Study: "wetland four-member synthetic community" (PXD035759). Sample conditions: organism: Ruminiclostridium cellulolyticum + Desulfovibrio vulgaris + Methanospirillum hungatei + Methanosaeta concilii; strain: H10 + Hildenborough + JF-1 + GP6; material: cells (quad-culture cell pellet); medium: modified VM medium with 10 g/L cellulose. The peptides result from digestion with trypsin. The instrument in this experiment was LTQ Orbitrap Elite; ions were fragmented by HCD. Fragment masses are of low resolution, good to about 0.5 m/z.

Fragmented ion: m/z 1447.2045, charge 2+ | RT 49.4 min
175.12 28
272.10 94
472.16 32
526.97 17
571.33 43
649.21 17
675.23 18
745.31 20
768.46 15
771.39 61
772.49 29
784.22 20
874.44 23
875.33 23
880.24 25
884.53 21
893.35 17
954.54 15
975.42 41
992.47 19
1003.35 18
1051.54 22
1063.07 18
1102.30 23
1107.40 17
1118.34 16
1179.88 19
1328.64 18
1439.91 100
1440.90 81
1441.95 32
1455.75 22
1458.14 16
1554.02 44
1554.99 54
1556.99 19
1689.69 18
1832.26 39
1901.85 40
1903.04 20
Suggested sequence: SSGNTDSMLVANYNPQNSEISIVTVPR [high]
Calculated mass: 2892.3924 Da | Bond coverage: 10 of 26 | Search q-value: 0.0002 | Source protein: Cell envelope-related transcriptional attenuator (Ccel_0666, B8I7C2) | Location: 67-93 | Neutral mass: 2892.394 Da | Order not fixed by the main ion series: S1-S7, M8-L9, A11-Y13, P15-E19, S21-I22, T24-V25, P26-R27
Matched peaks:
175.12 28 y1 or b2
272.10 94 y2
472.16 32 y4
526.97 17 unknown
571.33 43 y5
649.21 17 b7
675.23 18 unknown
745.31 20 unknown
768.46 15 y14-H2O^2
771.39 61 y7
772.49 29 y7 13C
784.22 20 unknown
874.44 23 unknown
875.33 23 unknown
880.24 25 unknown
884.53 21 y8
893.35 17 b9
954.54 15 unknown
975.42 41 b10-NH3
992.47 19 b10
1003.35 18 unknown
1051.54 22 unknown
1063.07 18 unknown
1102.30 23 unknown
1107.40 17 unknown
1118.34 16 unknown
1179.88 19 unknown
1328.64 18 unknown
1439.91 100 y13
1440.90 81 y13 13C
1441.95 32 unknown
1455.75 22 unknown
1458.14 16 unknown
1554.02 44 y14
1554.99 54 unknown
1556.99 19 unknown
1689.69 18 unknown
1832.26 39 unknown
1901.85 40 y17
1903.04 20 y17 13C